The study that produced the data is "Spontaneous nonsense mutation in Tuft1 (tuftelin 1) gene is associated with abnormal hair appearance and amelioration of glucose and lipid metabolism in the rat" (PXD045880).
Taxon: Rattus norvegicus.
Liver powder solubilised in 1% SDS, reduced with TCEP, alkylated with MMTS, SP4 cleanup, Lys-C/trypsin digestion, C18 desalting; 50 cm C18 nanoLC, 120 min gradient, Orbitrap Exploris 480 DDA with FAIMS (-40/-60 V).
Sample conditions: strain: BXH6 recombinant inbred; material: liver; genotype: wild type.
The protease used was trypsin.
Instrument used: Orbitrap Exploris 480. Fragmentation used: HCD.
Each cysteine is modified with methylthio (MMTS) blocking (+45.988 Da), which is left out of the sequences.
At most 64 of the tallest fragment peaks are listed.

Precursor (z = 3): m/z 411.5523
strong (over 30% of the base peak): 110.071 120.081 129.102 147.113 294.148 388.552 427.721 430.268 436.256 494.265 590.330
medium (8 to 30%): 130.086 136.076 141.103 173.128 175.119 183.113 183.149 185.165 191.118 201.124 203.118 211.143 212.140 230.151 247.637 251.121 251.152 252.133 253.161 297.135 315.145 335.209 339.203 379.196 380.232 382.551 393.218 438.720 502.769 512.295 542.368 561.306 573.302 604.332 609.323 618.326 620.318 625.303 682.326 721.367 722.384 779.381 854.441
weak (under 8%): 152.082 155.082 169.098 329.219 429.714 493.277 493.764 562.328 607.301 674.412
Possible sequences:
* EVKPPGMTVM[Oxidation]K (confidence 99%)
Formula: C53H93N13O16S2
Calculated mass: 1231.6305 Da
Precursor mass error: +3.7 ppm
Intensity explained: 55%
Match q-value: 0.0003
Protein's organism: Rattus norvegicus
Neutral mass: 1231.635 Da
Peak labels: y1-H2O (129.102); y1-NH3 (130.086); y1 (147.113); int(PG) (155.082); a2 (201.124); y2-CH4SO (230.151); y4++ (247.637); int(PPG) (252.133); y2 (294.148); a3 (329.219); b3-H2O (339.203); int(KPPG) (380.232); y3 (393.218); y8-H2O++ (429.714); y4-CH4SO (430.268); b4-H2O (436.256); y8++ (438.720); y9-H2O++ (493.764); y4 (494.265); y9++ (502.769); y5-CH4SO (561.306); b6-H2O (590.330); y6-CH4SO (618.326); y5 (625.303); y6 (682.326); b7-H2O (721.367); y7 (779.381)